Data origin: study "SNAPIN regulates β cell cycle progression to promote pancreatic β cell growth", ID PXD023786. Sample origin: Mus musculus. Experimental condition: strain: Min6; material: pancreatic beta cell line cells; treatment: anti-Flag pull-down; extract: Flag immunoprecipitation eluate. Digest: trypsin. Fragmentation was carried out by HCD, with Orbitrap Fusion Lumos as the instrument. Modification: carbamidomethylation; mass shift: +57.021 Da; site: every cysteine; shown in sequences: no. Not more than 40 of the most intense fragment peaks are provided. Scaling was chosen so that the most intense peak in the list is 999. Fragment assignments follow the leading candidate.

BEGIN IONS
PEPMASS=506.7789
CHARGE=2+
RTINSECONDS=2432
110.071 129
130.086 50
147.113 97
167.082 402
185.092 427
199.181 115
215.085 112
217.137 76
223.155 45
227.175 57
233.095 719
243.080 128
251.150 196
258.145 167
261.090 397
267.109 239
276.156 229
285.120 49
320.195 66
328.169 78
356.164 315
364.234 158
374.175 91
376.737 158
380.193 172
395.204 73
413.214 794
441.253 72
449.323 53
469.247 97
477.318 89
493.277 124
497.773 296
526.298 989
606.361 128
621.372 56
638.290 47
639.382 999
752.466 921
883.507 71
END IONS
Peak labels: 147.113 = y1 +K | 276.156 = y2 +E | 413.214 = y3 +H | 526.298 = y4 +L | 639.382 = y5 +L | 320.195 = y5^2 | 752.466 = y6 +L | 376.737 = y6^2 | 883.507 = y7 +M | 261.090 = b2 +EM | 374.175 = b3 +L | 130.086 = y1-NH3 | 258.145 = y2-H2O | 395.204 = y3-H2O | 621.372 = y5-H2O | 243.080 = b2-H2O | 356.164 = b3-H2O | 469.247 = b4-H2O | 233.095 = a2 | 497.773 = prec-H2O^2 | 199.181 = int(LL-CO) | 223.155 = int(LH-CO) | 227.175 = int(LL) | 251.150 = int(LH) | 267.109 = int(HE) | 364.234 = int(LLH) | 380.193 = int(LHE) | 477.318 = int(LLLH) | 493.277 = int(LLHE) | 110.071 = H immonium
Best hit: EMLLLHEK
Reliability: confident, 99%
Modified residues: none
Calculated monoisotopic mass: 1011.5423 Da
Precursor mass error: +0.9 ppm
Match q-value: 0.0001
Taxon: Mus musculus